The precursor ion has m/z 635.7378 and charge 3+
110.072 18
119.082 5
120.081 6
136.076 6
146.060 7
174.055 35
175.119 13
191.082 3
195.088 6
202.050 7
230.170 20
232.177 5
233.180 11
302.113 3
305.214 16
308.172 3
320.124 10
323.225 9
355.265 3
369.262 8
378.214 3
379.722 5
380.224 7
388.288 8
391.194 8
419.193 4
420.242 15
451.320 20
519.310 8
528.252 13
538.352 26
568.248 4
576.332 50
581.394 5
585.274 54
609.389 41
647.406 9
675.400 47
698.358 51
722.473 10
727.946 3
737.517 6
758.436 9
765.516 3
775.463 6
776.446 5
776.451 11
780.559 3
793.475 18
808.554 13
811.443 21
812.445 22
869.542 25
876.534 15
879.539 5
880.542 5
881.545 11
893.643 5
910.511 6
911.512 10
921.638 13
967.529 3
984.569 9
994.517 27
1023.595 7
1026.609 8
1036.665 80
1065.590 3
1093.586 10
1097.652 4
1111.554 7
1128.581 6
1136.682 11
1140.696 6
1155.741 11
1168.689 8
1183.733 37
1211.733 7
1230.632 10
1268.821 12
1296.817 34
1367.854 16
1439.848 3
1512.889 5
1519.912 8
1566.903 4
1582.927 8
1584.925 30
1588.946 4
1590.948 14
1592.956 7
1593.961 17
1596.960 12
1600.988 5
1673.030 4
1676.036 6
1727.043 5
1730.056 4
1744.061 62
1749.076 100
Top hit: [TMTpro]-K[TMTpro]ALDFIASK[TMTpro] (0.99)
Elemental formula: C70[13C]21H152N14[15N]6O22 | Calculated monoisotopic mass: 1904.1917 Da | Precursor mass error: -0.1 ppm | Intensity explained: 32% | Bond coverage: 8 of 8
Labelled peaks: 1036.665 [b4], 576.332 [y8-NH3 2+], 609.389 [y3], 1183.733 [b5], 1296.817 [b6], 538.352 [y2], 869.542 [y5], 451.320 [y1], 1367.854 [b7], 305.214 [intact tag], 808.554 [b2], 921.638 [b3], 1268.821 [a6], 1155.741 [a5], 722.473 [y4], 984.569 [y6], 369.262 [b1 2+], 1168.689 [y8], 737.517 [b1], 120.081 [Imm-F], 893.643 [a3], 1097.652 [y7], 780.559 [a2], 727.946 [b8 2+]

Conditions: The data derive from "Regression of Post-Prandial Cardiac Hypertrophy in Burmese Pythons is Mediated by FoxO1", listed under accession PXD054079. Species sampled: Python bivittatus. Recorded for this sample: material: heart ventricle tissue; mixed: pooled feeding timepoints (TMT multiplex). Enzyme: trypsin. Which instrument? Q Exactive HF-X. Fragment m/z values are singly charged equivalents where a charge could be assigned, and as recorded otherwise.